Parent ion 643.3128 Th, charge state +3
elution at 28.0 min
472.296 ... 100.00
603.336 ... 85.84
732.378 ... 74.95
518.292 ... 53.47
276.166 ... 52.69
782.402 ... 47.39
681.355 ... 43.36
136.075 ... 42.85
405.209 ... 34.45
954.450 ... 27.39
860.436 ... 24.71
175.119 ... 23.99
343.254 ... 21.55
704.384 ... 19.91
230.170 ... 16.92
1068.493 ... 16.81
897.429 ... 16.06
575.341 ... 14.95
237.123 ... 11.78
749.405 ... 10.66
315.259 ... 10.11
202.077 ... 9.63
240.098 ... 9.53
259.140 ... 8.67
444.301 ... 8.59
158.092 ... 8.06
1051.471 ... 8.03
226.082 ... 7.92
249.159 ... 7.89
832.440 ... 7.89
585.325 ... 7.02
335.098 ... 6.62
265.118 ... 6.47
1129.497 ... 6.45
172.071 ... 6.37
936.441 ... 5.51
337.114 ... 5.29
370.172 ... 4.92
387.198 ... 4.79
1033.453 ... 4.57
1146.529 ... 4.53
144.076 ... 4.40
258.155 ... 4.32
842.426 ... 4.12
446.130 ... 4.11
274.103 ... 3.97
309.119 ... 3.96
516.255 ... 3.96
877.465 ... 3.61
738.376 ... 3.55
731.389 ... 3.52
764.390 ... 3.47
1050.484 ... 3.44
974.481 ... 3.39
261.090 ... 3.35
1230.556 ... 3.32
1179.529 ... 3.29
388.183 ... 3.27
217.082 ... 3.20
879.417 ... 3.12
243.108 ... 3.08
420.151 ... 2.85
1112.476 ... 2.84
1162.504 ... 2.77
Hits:
#1 [+229.1629]-IEMEQNGDTYIETR - 60%
#2 [+229.1629]-LEMEQNGDTYIETR - 40%
Leucine and isoleucine cannot be told apart here.
Precursor neutral mass: 1926.917 Da
Peak assignments for the leading candidate:
136.075,immonium Y
144.076,int. NG-CO
158.092,y1-NH3
172.071,int. NG
175.119,y1
217.082,int. DT
230.170,tag ion
237.123,int. TY-CO
243.108,int. QN
258.155,y2-H2O
259.140,y2-NH3
261.090,int. EM
265.118,int. TY
274.103,int. GDT
276.166,y2
315.259,a1
343.254,b1
387.198,y3-H2O
388.183,y3-NH3
405.209,y3
444.301,a2
472.296,b2
518.292,y4
575.341,a3
585.325,b3-H2O
603.336,b3
681.355,y5
704.384,a4
732.378,b4
764.390,y6-H2O
782.402,y6
832.440,a5
842.426,b5-H2O
860.436,b5
879.417,y7-H2O
897.429,y7
936.441,y8-H2O
954.450,y8
974.481,b6
1050.484,y9-H2O
1051.471,y9-NH3
1068.493,y9
1129.497,b8-NH3
1146.529,b8
1179.529,y10-NH3
1230.556,b9-NH3

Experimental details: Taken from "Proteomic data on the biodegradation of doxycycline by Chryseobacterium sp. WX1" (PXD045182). The sample material stems from Chryseobacterium sp. P567. Experimental condition: strain: WX1; material: cells; time: 24 h; medium: doxycycline degradation medium. Proteins were proteolysed with trypsin. Instrument = Orbitrap Exploris 480; fragmentation = HCD.